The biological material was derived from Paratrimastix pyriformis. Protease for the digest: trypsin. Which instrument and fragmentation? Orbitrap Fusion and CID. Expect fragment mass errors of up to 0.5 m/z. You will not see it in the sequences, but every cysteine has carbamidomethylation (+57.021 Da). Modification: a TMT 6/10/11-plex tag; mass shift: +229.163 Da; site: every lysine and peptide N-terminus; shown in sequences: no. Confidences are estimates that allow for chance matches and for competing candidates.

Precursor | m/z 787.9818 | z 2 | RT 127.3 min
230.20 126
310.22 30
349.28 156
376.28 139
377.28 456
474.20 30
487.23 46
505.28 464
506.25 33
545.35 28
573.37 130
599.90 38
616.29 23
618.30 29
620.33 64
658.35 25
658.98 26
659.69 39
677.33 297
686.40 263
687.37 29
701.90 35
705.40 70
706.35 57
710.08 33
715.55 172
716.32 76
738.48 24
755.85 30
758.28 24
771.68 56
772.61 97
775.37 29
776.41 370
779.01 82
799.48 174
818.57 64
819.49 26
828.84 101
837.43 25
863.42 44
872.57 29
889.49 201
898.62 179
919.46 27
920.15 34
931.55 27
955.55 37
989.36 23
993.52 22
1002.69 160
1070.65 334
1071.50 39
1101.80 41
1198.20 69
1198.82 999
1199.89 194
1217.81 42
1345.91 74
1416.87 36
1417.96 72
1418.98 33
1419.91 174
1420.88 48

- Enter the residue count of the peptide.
  The peptide is 10 residues long.

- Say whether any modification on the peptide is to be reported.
  No, none.

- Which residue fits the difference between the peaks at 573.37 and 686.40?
  A difference of 113.03 is observed; it matches leucine or isoleucine (L/I), residue mass 113.08.

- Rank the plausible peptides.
  FPVLIVGDEK (secure)

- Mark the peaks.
  349.28 a1, 376.28 y1, 377.28 b1, 474.20 b2, 487.23 y2-18, 505.28 y2, 506.25 y2 M+1, 545.35 a3, 573.37 b3, 599.90 y9^2, 620.33 y3, 658.35 a4, 677.33 y4, 686.40 b4, 687.37 b4 M+1, 776.41 y5, 779.01 precursor-18^2, 799.48 b5, 872.57 y6-17, 889.49 y6, 898.62 b6, 955.55 b7, 1002.69 y7, 1070.65 b8, 1071.50 b8 M+1, 1101.80 y8, 1198.82 y9, 1199.89 y9 M+1

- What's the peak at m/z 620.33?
  m/z 620.33 is labelled y3, which refers to the last 3 residues (DEK), charge 1+.

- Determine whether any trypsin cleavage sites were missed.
  No.

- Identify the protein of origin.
  Tubulin gamma chain (PAPYR_7514, A0ABQ8UFI4), residues 1251 to 1260.